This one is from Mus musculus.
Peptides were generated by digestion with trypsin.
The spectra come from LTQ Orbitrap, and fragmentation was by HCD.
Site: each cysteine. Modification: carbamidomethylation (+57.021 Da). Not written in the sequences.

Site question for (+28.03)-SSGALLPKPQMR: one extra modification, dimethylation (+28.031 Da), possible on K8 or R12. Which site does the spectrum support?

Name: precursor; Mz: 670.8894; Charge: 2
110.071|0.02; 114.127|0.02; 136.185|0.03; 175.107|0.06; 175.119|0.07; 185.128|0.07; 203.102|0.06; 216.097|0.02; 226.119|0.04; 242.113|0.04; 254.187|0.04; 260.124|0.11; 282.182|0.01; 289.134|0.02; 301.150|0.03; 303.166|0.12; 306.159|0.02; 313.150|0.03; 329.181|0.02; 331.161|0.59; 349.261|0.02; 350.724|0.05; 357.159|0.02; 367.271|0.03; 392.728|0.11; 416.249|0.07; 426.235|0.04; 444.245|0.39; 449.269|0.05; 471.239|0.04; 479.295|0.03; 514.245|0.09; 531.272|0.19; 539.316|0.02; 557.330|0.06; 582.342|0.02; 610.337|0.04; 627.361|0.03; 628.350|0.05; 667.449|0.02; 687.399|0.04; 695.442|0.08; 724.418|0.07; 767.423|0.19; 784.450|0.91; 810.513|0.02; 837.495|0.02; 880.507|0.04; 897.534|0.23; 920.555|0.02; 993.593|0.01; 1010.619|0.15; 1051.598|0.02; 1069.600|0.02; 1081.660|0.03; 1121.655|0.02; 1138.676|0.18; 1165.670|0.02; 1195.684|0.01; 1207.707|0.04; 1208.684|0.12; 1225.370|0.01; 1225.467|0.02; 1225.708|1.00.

It sits on K8: (+28.03)-SSGALLPK(+28.03)PQMR. The signal assigned to y1 at 175.119, y2 at 306.159 and y4 at 531.272 is compatible with K8 and not with R12.

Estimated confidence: strong, 90%
Matched peaks:
y1 175.119
y2 306.159
y4 531.272
y5 687.399
y6 784.450
y6++ 392.728
y7 897.534
y7++ 449.269
y8 1010.619
y9 1081.660
y10 1138.676
y11 1225.708
b2 203.102
b3 260.124
b4 331.161
b5 444.245
b6 557.330
b8 810.513
y2-NH3 289.134
y4-NH3 514.245
y6-NH3 767.423
y7-NH3 880.507
y8-NH3 993.593
y10-NH3 1121.655
y11-H2O 1207.707
y11-NH3 1208.684
b3-H2O 242.113
b4-H2O 313.150
b5-H2O 426.235
b6-H2O 539.316
a2 175.107
a4 303.166
a5 416.249
int(AL) 185.128
int(SGA) 216.097
int(PQ) 226.119
int(PK(+28.03)) 254.187
int(SGAL) 329.181
int(PQM) 357.159
int(LPK(+28.03)) 367.271
int(PK(+28.03)PQ) 479.295
int(PK(+28.03)PQM) 610.337